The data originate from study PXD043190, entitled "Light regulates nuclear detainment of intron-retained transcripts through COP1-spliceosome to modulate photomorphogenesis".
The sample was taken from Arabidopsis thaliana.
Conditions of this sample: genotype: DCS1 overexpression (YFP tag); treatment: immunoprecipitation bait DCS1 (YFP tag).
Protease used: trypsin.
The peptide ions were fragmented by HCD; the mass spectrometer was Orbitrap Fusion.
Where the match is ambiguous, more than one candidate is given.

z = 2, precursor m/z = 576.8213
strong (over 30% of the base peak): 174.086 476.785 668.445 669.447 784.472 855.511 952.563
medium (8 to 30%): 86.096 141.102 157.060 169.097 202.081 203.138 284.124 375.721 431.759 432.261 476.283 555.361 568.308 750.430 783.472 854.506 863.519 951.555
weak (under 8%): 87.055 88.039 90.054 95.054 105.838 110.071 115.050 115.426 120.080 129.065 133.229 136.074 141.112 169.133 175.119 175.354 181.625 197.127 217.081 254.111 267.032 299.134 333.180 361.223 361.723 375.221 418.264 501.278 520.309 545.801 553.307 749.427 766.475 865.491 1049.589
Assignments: 90.054 -> y1 +A, 203.138 -> y2 +L, 555.361 -> y5 +RPV, 668.445 -> y6 +I, 783.472 -> y7 +D, 854.506 -> y8 +A, 951.555 -> y9 +P, 476.283 -> y9++, 202.081 -> b2 +NS, 299.134 -> b3 +P, 87.055 -> a1, 174.086 -> a2, 568.308 -> precursor-NH3++, 284.124 -> int PAD, 553.307 -> int PADIR, 86.096 -> imm L/I, 88.039 -> imm D
Potential peptides: {"NSPADIRPVLA": "near certain, 99%"}
Formula: C50H85N15O16
Backbone bonds with an ion: 7 of 10
Specificity: one end was not made by the enzyme